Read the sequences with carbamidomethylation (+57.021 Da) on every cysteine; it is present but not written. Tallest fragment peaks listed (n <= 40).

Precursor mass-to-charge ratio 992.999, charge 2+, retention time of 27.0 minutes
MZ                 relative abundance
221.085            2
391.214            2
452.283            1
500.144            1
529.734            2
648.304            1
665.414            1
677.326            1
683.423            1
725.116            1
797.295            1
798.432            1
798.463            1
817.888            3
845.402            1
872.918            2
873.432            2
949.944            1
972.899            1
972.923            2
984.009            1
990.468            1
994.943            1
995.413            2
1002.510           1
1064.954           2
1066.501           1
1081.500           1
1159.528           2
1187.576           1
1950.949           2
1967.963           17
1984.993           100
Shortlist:
- QLKAELDGDVAAPTGEQSR [60%]
- none of these [40%]
Interpreted peaks: 677.33 is y6 | 798.43 is b7 | 845.40 is y8 | 984.01 is precursor-H2O++ | 1187.58 is y12 | 1984.99 is precursor

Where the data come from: The biological source of the sample is Caulobacter vibrioides NA1000. Conditions of this sample: strain: NA1000; material: whole cells. The enzyme used for digestion was trypsin. Spectra from timsTOF Pro.